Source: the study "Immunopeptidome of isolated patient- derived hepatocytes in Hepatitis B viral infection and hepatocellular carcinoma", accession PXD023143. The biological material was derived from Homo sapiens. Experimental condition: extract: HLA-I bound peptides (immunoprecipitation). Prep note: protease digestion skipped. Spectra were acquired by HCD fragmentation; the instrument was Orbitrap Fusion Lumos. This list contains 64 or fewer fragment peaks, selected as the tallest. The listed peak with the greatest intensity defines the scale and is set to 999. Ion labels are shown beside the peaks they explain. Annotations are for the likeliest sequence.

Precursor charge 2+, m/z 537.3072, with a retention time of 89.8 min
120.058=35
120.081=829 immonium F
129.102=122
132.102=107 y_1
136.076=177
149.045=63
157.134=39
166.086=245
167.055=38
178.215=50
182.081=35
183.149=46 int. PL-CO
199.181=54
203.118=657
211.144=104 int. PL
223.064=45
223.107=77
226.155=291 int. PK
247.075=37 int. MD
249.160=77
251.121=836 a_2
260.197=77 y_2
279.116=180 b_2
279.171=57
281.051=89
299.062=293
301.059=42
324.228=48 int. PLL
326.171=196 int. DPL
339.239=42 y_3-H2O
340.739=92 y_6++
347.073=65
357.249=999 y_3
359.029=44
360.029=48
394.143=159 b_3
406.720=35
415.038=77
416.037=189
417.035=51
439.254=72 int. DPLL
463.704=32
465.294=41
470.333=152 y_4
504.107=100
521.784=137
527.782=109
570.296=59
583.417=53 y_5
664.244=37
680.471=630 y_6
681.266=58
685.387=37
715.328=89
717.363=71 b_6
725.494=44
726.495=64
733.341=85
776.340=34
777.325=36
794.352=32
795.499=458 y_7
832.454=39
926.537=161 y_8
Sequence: FMDPLLPKL - 0.99
Modifications: none; Precursor mass error: +0.7 ppm; Matched intensity: 60%; Backbone bonds with an ion: 8 of 8; Protein's organism: Homo sapiens; Neutral mass: 1072.600 Da